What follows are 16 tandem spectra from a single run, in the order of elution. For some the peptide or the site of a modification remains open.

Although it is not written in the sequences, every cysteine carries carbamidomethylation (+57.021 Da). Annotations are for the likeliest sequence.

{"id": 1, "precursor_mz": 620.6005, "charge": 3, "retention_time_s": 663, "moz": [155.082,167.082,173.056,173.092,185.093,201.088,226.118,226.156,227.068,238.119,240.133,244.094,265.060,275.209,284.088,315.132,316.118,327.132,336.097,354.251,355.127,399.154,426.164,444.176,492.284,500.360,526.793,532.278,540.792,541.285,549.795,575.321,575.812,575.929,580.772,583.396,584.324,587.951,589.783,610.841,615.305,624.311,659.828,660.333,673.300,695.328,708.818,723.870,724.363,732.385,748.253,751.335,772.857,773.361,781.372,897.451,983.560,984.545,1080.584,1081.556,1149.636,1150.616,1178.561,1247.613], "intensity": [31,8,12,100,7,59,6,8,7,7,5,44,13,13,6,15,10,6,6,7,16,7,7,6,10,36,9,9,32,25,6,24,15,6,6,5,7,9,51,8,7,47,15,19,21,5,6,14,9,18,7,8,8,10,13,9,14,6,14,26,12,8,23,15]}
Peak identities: 275.209 (y2), 500.360 (y4), 897.451 (y7), 673.300 (y11^2), 708.818 (y12^2), 201.088 (b2), 316.118 (b3), 444.176 (b5), 583.396 (y5-H3PO4), 983.560 (y9-H3PO4), 492.284 (y9-H3PO4^2), 1247.613 (y11-H3PO4), 624.311 (y11-H3PO4^2), 659.828 (y12-H3PO4^2), 781.372 (y15-H3PO4^2), 355.127 (b4-H2O), 426.164 (b5-H2O), 173.092 (a2), 587.951 (p-H3PO4^3), 167.082 (int. PS-H2O), 173.056 (int. DG), 185.093 (int. PS), 226.156 (int. PK), 244.094 (int. DGA), 265.060 (int. PS[Phospho]), 315.132 (int. DGAA), 336.097 (int. APS[Phospho]), 354.251 (int. PKK), 660.333 (y12-H3PO4^2 iso1)
Best match: AEDGAAPS[Phospho]PSSET[Phospho]PKKK
Confidence: 95%
Alternative assignments: AEDGAAPS[Phospho]PSS[Phospho]ETPKKK (5%)
Same sequence; the site is what is uncertain.

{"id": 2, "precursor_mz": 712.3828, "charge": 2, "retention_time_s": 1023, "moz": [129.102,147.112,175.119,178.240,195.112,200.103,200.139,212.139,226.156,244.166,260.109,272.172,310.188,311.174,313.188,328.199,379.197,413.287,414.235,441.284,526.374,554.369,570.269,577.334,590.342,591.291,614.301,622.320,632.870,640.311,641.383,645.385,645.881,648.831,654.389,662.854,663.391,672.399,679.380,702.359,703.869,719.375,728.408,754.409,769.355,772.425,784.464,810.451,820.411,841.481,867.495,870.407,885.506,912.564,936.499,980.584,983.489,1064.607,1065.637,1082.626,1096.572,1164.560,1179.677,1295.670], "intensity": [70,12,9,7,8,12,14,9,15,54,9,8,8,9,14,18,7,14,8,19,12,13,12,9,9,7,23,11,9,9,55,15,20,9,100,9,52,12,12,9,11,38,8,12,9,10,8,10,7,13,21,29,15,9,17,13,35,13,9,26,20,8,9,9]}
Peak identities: 147.112 (y1), 244.166 (y2), 640.311 (y5), 769.355 (y6), 870.407 (y7), 983.489 (y8), 1096.572 (y9), 1295.670 (y11), 200.139 (b2), 328.199 (b3), 441.284 (b4), 554.369 (b5), 784.464 (b7), 912.564 (b8), 129.102 (y1-H2O), 226.156 (y2-H2O), 313.188 (y3-H3PO4), 414.235 (y4-H3PO4), 772.425 (y7-H3PO4), 885.506 (y8-H3PO4), 310.188 (b3-H2O), 311.174 (b3-NH3), 1082.626 (b10-H3PO4), 1179.677 (b11-H3PO4), 590.342 (b11-H3PO4^2), 413.287 (a4), 526.374 (a5), 663.391 (p-H3PO4^2), 703.869 (p-NH3^2)
Best match: KAQIITEKTS[Phospho]PK
Confidence: 95%
Alternative assignments: none

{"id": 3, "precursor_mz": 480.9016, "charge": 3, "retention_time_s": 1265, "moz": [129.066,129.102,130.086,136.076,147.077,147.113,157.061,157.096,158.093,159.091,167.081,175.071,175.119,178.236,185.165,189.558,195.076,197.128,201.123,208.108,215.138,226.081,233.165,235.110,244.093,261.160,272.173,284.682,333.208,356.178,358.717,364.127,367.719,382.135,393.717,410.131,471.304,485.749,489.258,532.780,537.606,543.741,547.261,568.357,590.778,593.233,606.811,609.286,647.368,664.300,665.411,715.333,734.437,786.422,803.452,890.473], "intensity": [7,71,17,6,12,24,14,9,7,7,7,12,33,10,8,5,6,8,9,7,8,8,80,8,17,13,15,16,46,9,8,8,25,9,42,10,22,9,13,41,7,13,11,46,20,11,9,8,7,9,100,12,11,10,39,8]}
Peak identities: 175.119 (y1), 471.304 (y4), 568.357 (y5), 284.682 (y5^2), 665.411 (y6), 333.208 (y6^2), 547.261 (y10^2), 590.778 (y11^2), 664.300 (y12^2), 261.160 (b2), 609.286 (b6), 158.093 (y1-NH3), 734.437 (y7-H3PO4), 367.719 (y7-H3PO4^2), 233.165 (a2), 147.077 (int. SS-CO), 157.061 (int. SS-H2O), 175.071 (int. SS), 235.110 (int. FS)
Best match: LFSSSSS[Phospho]PPPAKR
Confidence: 95%
Alternative assignments: none

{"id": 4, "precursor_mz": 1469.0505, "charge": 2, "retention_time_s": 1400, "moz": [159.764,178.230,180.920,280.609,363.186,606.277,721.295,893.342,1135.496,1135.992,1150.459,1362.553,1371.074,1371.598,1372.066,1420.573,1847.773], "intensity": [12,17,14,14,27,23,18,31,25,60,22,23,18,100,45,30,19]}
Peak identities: 363.186 (y3), 606.277 (y5), 721.295 (y6), 893.342 (y8), 1150.459 (y10), 1135.496 (y22-H3PO4^2), 1135.992 (y22-H3PO4^2 iso1)
Best match: SGDET[Phospho]PGS[Phospho]EAPGDKAVEEQGDDQDSEK
Confidence: 35%
Alternative assignments: S[Phospho]GDETPGS[Phospho]EAPGDKAVEEQGDDQDSEK (15%); S[Phospho]GDET[Phospho]PGSEAPGDKAVEEQGDDQDSEK (15%); something else (35%)
Same sequence; the site is what is uncertain.

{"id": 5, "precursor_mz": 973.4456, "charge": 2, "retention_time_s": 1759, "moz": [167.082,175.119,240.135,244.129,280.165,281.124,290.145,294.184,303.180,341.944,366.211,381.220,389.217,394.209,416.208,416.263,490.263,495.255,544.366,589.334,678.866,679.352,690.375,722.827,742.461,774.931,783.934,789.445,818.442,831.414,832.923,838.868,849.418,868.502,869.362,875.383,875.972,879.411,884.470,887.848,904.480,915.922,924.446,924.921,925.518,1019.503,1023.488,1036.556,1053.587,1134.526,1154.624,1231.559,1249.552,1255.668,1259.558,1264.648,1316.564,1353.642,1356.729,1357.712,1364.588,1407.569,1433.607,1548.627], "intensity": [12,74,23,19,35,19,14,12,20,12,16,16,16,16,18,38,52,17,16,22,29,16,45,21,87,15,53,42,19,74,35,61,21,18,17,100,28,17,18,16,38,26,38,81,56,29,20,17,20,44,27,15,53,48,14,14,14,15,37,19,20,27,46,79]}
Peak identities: 175.119 (y1), 303.180 (y2), 416.263 (y3), 544.366 (y4), 742.461 (y6), 1023.488 (y9), 1353.642 (y12), 832.923 (y15^2), 868.502 (y8-H3PO4), 925.518 (y9-H3PO4), 1053.587 (y10-H3PO4), 1134.526 (y10-NH3), 1154.624 (y11-H3PO4), 1255.668 (y12-H3PO4), 1356.729 (y13-H3PO4), 678.866 (y13-H3PO4^2), 783.934 (y15-H3PO4^2), 281.124 (b4-H3PO4), 394.209 (b5-H3PO4), 495.255 (b6-H3PO4), 924.446 (p-H3PO4^2)
Best match: GGS[Phospho]PLTTTQGGS[Phospho]PTKLQR
Confidence: 99%
Alternative assignments: none

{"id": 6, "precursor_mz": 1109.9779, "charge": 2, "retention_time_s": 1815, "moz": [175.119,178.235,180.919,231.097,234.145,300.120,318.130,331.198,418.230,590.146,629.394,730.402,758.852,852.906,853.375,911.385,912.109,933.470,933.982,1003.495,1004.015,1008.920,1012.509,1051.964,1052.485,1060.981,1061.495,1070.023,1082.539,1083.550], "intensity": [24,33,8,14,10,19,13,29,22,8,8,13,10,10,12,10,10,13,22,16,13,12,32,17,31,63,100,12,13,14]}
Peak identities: 234.145 (y2), 331.198 (y3), 418.230 (y4), 231.097 (b2), 318.130 (b3), 1082.539 (y11-H3PO4), 758.852 (y15-H3PO4^2), 300.120 (b3-H2O), 1083.550 (y11-H3PO4 iso1)
Best match: TESVTSGPLS[Phospho]PEGS[Phospho]PSKSPSK
Confidence: 70%
Alternative assignments: TESVTS[Phospho]GPLSPEGS[Phospho]PSKSPSK (5%); something else (25%)
Same sequence; the site is what is uncertain.

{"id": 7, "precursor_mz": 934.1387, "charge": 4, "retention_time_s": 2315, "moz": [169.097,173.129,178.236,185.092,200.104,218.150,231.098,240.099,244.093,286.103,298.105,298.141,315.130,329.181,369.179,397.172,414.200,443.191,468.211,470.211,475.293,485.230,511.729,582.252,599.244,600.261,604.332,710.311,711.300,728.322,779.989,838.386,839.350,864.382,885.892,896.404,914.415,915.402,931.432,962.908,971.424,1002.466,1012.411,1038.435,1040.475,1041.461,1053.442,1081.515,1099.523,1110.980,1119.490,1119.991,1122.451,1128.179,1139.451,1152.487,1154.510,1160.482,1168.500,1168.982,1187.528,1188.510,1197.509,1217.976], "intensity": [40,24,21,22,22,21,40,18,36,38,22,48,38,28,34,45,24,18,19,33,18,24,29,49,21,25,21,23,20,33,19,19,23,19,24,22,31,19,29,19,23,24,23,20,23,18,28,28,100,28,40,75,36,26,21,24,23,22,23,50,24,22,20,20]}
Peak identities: 218.150 (y2), 475.293 (y4), 604.332 (y5), 1197.509 (y10), 200.104 (b2), 315.130 (b3), 414.200 (b4), 485.230 (b5), 600.261 (b6), 728.322 (b7), 1187.528 (b11), 329.181 (y3-H2O), 931.432 (y8-H3PO4), 1002.466 (y9-H3PO4), 1099.523 (y10-H3PO4), 962.908 (y17-H3PO4^2), 1168.500 (y21-H3PO4^2), 298.105 (b3-NH3), 397.172 (b4-NH3), 468.211 (b5-NH3), 582.252 (b6-H2O), 710.311 (b7-H2O), 711.300 (b7-NH3), 839.350 (b8-NH3), 1040.475 (b10-H2O), 1041.461 (b10-NH3), 169.097 (int. PA), 231.098 (int. TE), 244.093 (int. DQ), 298.141 (int. PAE), 443.191 (int. ADQQ)
Best match: QADVADQQTTELPAENGETENQS[Phospho]PAS[Phospho]EEEKEAK
Confidence: 80%
Alternative assignments: QADVADQQTTELPAENGET[Phospho]ENQSPAS[Phospho]EEEKEAK (10%)
Same sequence; the site is what is uncertain.

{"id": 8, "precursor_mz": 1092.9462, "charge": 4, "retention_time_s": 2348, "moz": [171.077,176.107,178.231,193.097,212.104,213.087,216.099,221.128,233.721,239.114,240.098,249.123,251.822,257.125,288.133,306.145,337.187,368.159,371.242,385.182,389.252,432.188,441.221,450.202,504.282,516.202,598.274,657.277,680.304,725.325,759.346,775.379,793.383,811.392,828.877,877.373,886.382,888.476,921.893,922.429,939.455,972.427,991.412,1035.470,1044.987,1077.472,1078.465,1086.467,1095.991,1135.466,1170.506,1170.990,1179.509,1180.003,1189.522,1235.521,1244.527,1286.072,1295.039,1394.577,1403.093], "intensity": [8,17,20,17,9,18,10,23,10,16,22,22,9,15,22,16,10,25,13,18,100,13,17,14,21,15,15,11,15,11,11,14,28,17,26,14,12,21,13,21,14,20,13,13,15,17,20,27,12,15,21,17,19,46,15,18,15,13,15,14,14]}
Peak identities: 389.252 (y4), 504.282 (y5), 888.476 (y8), 249.123 (b2), 306.145 (b3), 811.392 (b7), 939.455 (b8), 371.242 (y4-H2O), 1135.466 (y22-H3PO4^2), 288.133 (b3-H2O), 680.304 (b6-H2O), 793.383 (b7-H2O), 922.429 (b8-NH3), 221.128 (a2), 385.182 (int. QQQ)
Best match: FTGYQTIQQQSSSETEGEGGNTADAS[Phospho]S[Phospho]EEEGDRVEDGKGK
Confidence: 10%
Alternative assignments: FTGYQTIQQQSSSETEGEGGNT[Phospho]ADASS[Phospho]EEEGDRVEDGKGK (10%); FTGYQTIQQQSSSETEGEGGNT[Phospho]ADAS[Phospho]SEEEGDRVEDGKGK (5%); something else (75%)
Same sequence; the site is what is uncertain.

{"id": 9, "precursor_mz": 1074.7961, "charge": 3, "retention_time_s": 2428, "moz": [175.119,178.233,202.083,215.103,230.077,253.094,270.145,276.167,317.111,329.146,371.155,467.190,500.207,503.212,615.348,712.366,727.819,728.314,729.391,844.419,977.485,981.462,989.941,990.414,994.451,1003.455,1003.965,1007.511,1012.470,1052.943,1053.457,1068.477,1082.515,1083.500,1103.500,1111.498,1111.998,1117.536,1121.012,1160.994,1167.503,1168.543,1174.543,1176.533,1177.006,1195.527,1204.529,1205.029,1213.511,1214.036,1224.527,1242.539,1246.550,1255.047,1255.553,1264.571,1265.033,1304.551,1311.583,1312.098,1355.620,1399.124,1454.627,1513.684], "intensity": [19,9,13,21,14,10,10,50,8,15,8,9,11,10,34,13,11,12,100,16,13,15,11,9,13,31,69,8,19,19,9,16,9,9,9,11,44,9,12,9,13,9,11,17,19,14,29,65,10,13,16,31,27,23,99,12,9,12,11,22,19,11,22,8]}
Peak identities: 175.119 (y1), 276.167 (y2), 615.348 (y5), 729.391 (y6), 844.419 (y7), 981.462 (y8), 1082.515 (y9), 1242.539 (y10), 1454.627 (y12), 727.819 (y12^2), 215.103 (b2), 329.146 (b3), 503.212 (b5), 712.366 (y6-NH3), 1224.527 (y10-H2O), 1003.455 (y17-H3PO4^2), 1111.498 (y19-H3PO4^2), 1204.529 (y21-H3PO4^2), 1255.047 (y22-H3PO4^2), 1311.583 (y23-H3PO4^2), 202.083 (int. NS), 230.077 (int. DN), 253.094 (int. HD), 317.111 (int. DNS), 728.314 (y12^2 iso1), 1003.965 (y17-H3PO4^2 iso1), 1205.029 (y21-H3PO4^2 iso1)
Best match: VDNSSLTGESEPQTRS[Phospho]PDCTHDNPLETR
Confidence: 70%
Alternative assignments: VDNSSLTGES[Phospho]EPQTRSPDCTHDNPLETR (25%)
Same sequence; the site is what is uncertain.

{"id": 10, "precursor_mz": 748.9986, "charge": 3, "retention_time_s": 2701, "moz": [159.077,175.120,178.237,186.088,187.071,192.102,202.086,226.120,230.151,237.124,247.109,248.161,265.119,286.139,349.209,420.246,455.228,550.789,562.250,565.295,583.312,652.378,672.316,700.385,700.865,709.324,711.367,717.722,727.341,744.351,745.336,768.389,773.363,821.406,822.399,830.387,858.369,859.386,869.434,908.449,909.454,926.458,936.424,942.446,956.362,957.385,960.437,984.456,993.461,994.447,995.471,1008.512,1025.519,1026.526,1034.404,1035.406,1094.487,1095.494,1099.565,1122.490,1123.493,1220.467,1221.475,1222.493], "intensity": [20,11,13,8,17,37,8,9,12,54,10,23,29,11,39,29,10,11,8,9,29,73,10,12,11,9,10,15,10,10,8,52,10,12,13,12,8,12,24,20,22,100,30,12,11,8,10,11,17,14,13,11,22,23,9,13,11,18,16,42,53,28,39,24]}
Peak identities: 248.161 (y2), 349.209 (y3), 420.246 (y4), 583.312 (y5), 711.367 (y6), 768.389 (y7), 869.434 (y8), 926.458 (y9), 1025.519 (y10), 265.119 (b2), 1034.404 (b8), 1220.467 (b10), 230.151 (y2-H2O), 565.295 (y5-H2O), 908.449 (y9-H2O), 247.109 (b2-H2O), 821.406 (b7-H3PO4), 936.424 (b8-H3PO4), 1122.490 (b10-H3PO4), 237.124 (a2), 159.077 (int. GT), 186.088 (int. GQ), 187.071 (int. GE), 286.139 (int. LDG), 909.454 (y9-H2O iso1), 1026.526 (y10 iso1), 1123.493 (b10-H3PO4 iso1), 1221.475 (b10 iso1)
Best match: YTMS[Phospho]RSLDGEVGTGQYATTK
Confidence: 50%
Alternative assignments: YTMSRS[Phospho]LDGEVGTGQYATTK (45%)
Same sequence; the site is what is uncertain.

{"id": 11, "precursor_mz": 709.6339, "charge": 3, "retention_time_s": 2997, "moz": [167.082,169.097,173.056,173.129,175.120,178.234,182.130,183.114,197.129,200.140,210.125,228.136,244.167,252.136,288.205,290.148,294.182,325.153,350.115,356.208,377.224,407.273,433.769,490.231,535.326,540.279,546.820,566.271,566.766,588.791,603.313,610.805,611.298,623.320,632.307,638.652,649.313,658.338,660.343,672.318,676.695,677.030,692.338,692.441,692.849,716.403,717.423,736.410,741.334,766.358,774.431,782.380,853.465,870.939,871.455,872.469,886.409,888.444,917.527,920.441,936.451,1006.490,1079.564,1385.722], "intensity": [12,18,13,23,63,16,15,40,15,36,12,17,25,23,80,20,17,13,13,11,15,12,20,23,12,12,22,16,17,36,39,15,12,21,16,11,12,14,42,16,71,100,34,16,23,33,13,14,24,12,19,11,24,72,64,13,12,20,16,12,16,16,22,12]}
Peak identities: 175.120 (y1), 290.148 (y2), 490.231 (y4), 603.313 (y5), 716.403 (y6), 853.465 (y7), 1079.564 (y9), 540.279 (y9^2), 672.318 (y11^2), 228.136 (b2), 623.320 (y11-H3PO4^2), 210.125 (b2-H2O), 325.153 (b3-NH3), 200.140 (a2)
Best match: QVNSTSS[Phospho]PS[Phospho]PEHLLAEDR
Confidence: 35%
Alternative assignments: QVNS[Phospho]TSSPS[Phospho]PEHLLAEDR (20%); QVNST[Phospho]SSPS[Phospho]PEHLLAEDR (20%); QVNSTS[Phospho]SPS[Phospho]PEHLLAEDR (15%)
Same sequence; the site is what is uncertain.

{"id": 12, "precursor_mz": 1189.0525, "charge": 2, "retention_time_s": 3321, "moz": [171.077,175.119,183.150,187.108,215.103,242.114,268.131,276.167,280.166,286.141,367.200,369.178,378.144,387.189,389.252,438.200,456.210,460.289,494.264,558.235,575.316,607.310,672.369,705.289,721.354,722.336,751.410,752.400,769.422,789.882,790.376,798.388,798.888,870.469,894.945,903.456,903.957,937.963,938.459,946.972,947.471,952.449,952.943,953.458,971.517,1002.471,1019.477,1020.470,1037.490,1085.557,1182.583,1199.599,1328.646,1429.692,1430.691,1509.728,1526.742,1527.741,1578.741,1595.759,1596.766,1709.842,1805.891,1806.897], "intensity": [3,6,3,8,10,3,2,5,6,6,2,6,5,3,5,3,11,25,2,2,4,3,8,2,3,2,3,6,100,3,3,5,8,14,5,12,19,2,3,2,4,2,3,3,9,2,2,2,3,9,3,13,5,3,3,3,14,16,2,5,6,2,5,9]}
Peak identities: 175.119 (y1), 276.167 (y2), 389.252 (y3), 460.289 (y4), 575.316 (y5), 672.369 (y6), 769.422 (y7), 870.469 (y8), 971.517 (y9), 1085.557 (y10), 1199.599 (y11), 1328.646 (y12), 1429.692 (y13), 1526.742 (y14), 952.449 (y17^2), 215.103 (b2), 286.141 (b3), 387.189 (b4), 751.410 (y7-H2O), 752.400 (y7-NH3), 1182.583 (y11-NH3), 1509.728 (y14-NH3), 1595.759 (y15-H3PO4), 798.388 (y15-H3PO4^2), 1805.891 (y17-H3PO4), 903.456 (y17-H3PO4^2), 946.972 (y18-H3PO4^2), 268.131 (b3-H2O), 369.178 (b4-H2O), 456.210 (b5-H2O), 187.108 (a2), 378.144 (int. PIS[Phospho]), 494.264 (int. PPDAL), 705.289 (int. PIS[Phospho]PTE), 798.888 (y15-H3PO4^2 iso1), 903.957 (y17-H3PO4^2 iso1), 947.471 (y18-H3PO4^2 iso1), 952.943 (y17^2 iso1), 1430.691 (y13 iso1), 1527.741 (y14 iso1), 1596.766 (y15-H3PO4 iso1), 1806.897 (y17-H3PO4 iso1)
Best match: DVATSPIS[Phospho]PTENNTTPPDALTR
Confidence: 99%
Alternative assignments: none

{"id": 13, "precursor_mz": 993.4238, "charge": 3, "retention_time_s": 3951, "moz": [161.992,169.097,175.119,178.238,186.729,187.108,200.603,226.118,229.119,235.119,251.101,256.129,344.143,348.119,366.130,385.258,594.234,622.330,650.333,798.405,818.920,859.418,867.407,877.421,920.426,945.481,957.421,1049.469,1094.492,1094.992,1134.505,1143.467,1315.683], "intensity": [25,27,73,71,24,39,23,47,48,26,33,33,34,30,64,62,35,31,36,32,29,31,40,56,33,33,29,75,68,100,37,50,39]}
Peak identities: 175.119 (y1), 385.258 (y3), 877.421 (y8), 1049.469 (y10), 1143.467 (y22^2), 251.101 (b2), 366.130 (b3), 594.234 (b5), 859.418 (y8-H2O), 1094.492 (y22-H3PO4^2), 348.119 (b3-H2O), 169.097 (int. PA), 187.108 (int. SV), 229.119 (int. VE), 256.129 (int. PAS), 344.143 (int. DVE), 1094.992 (y22-H3PO4^2 iso1)
Best match: YSDVEVPASVTGHSFAS[Phospho]DGDSGTCSPLR
Confidence: 55%
Alternative assignments: YSDVEVPASVTGHS[Phospho]FASDGDSGTCSPLR (15%); YSDVEVPAS[Phospho]VTGHSFASDGDSGTCSPLR (10%); YSDVEVPASVT[Phospho]GHSFASDGDSGTCSPLR (5%)
Same sequence; the site is what is uncertain.

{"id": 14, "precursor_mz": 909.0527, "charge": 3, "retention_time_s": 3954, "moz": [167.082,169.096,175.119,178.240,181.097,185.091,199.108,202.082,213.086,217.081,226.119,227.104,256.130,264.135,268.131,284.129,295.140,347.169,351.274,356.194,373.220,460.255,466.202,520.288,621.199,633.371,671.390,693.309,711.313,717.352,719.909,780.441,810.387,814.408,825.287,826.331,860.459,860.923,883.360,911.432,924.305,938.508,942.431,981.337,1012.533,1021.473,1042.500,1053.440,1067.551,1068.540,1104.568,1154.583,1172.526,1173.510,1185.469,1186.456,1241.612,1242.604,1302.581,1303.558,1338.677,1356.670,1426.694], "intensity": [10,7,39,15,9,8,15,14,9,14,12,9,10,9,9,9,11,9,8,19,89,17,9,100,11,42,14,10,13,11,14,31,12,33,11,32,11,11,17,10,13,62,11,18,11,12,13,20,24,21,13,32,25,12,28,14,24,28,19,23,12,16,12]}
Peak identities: 175.119 (y1), 373.220 (y3), 520.288 (y4), 633.371 (y5), 780.441 (y6), 938.508 (y8), 1067.551 (y9), 1154.583 (y10), 1241.612 (y11), 621.199 (b5), 924.305 (b8), 981.337 (b9), 356.194 (y3-NH3), 711.313 (b7-H3PO4), 826.331 (b8-H3PO4), 883.360 (b9-H3PO4), 1185.469 (b12-H3PO4), 181.097 (int. PT-H2O), 199.108 (int. PT), 202.082 (int. NS), 217.081 (int. ES), 1242.604 (y11 iso1)
Best match: [Gln->pyro-Glu]-QGS[Phospho]RESTDGSTNSNSSEGTFIFPTR
Confidence: 80%
Alternative assignments: [Gln->pyro-Glu]-QGSRES[Phospho]TDGSTNSNSSEGTFIFPTR (15%)
Same sequence; the site is what is uncertain.

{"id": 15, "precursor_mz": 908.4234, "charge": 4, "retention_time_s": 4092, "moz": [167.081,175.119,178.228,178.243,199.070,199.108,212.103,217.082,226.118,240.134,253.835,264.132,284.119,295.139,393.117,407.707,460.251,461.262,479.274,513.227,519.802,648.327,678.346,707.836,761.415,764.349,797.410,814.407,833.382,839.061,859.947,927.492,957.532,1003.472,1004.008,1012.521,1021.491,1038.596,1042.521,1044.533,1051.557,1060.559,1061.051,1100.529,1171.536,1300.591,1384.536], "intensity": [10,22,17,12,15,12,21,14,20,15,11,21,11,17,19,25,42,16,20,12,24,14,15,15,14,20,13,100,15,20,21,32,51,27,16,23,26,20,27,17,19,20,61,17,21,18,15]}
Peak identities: 175.119 (y1), 460.251 (y4), 814.407 (y7), 407.707 (y7^2), 927.492 (y8), 1042.521 (y9), 1300.591 (y11), 1003.472 (y17^2), 1100.529 (y19^2), 1051.557 (y19-H3PO4^2), 240.134 (b2-H2O), 764.349 (b7-H3PO4), 1021.491 (b10-H3PO4)
Best match: EKS[Phospho]PPDQSAVPNTPPST[Phospho]PVKLEEDLPQEPTSR
Confidence: 45%
Alternative assignments: EKS[Phospho]PPDQSAVPNTPPS[Phospho]TPVKLEEDLPQEPTSR (15%); EKSPPDQS[Phospho]AVPNTPPST[Phospho]PVKLEEDLPQEPTSR (10%); EKSPPDQSAVPNT[Phospho]PPST[Phospho]PVKLEEDLPQEPTSR (5%); something else (25%)
Same sequence; the site is what is uncertain.

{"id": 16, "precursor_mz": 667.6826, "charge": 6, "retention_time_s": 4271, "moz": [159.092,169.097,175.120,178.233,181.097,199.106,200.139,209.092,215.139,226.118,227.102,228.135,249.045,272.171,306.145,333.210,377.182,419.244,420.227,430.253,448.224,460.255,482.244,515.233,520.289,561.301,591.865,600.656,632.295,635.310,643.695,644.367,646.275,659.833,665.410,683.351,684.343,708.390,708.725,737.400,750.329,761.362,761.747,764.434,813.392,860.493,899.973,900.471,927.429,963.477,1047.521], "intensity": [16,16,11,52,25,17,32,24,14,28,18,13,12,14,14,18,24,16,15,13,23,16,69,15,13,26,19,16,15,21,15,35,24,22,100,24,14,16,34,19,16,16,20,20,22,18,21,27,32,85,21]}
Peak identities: 175.120 (y1), 272.171 (y2), 665.410 (y6), 333.210 (y6^2), 591.865 (y11^2), 899.973 (y17^2), 708.390 (y20^3), 737.400 (y21^3), 209.092 (b2), 306.145 (b3), 377.182 (b4), 448.224 (b5), 561.301 (b6), 181.097 (a2), 420.227 (a5), 708.725 (y20^3 iso1), 900.471 (y17^2 iso1)
Best match: [Gln->pyro-Glu]-QPPAALIKPASS[Phospho]PPSQSASPVKPPSPGT[Phospho]PALHVPAKPPR
Confidence: 30%
Alternative assignments: [Gln->pyro-Glu]-QPPAALIKPASS[Phospho]PPSQSASPVKPPS[Phospho]PGTPALHVPAKPPR (20%); [Gln->pyro-Glu]-QPPAALIKPASSPPSQSAS[Phospho]PVKPPSPGT[Phospho]PALHVPAKPPR (10%); [Gln->pyro-Glu]-QPPAALIKPASSPPSQSAS[Phospho]PVKPPS[Phospho]PGTPALHVPAKPPR (5%); something else (35%)
Same sequence; the site is what is uncertain.

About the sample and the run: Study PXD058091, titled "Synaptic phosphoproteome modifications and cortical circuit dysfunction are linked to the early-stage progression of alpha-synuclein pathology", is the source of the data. Biological source: Mus musculus. Experimental condition: strain: C57; material: sensorimotor cortex homogenate; treatment: monomeric alpha-synuclein (control); time: 3 months post-injection; extract: phosphopeptide enrichment (PolyMAC). The peptides come from proteins digested with trypsin. MS instrument: Orbitrap Fusion Lumos | fragmentation: HCD.